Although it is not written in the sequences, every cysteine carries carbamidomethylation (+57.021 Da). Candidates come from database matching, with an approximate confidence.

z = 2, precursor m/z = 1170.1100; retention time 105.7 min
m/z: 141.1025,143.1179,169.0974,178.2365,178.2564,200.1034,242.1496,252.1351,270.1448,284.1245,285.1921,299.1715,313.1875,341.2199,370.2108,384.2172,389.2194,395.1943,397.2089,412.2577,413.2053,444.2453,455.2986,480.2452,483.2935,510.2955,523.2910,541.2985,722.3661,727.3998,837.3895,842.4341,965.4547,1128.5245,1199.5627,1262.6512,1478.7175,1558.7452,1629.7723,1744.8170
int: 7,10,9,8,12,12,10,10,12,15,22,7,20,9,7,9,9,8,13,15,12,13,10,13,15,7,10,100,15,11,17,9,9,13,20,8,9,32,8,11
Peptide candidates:
1. APTFPADIITLDLEDSVPPAEK [0.90]
Modified residues: none; Molecular formula: C106H167N23O36; Calculated mass: 2338.1944 Da; Error: +4.7 ppm; Explained intensity: 41%; Protein: Citrate lyase (Moth_0400, Q2RLF5); Protein positions: 21-42; Organism: Moorella thermoacetica; Observed mass: 2338.205 Da; Order not fixed by the main ion series: A1-P2, F4-E14, S16-V17, P19-K22
Peak assignments: {"y4": 444.2453, "y5 +P": 541.2985, "y7 +SV": 727.3998, "y8 +D": 842.4341, "b2 +AP": 169.0974, "b3 +T": 270.1448, "y5-H2O": 523.2910, "b3-H2O": 252.1351, "a2": 141.1025, "a3": 242.1496, "int(PAD)": 284.1245, "int(PPAE)": 395.1943, "int(PADI)": 397.2089, "int(PADII)": 510.2955}
Probable second peptide in the scan: AAGIVAIDAPYVAYQDLEGFEK (2+), giving b3 200.1034, b4 313.1875, b5 412.2577, y4 480.2452, b6 483.2935, y8 965.4547, y9 1128.5245, y10 1199.5627, y13 1558.7452, y14 1629.7723, y15 1744.8170

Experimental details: The sample comes from Moorella thermoacetica ATCC 39073. Sample conditions: strain: ATCC 39073. Proteins were proteolysed with trypsin. The mass spectrometer used was Orbitrap Fusion Lumos, with HCD as the fragmentation method.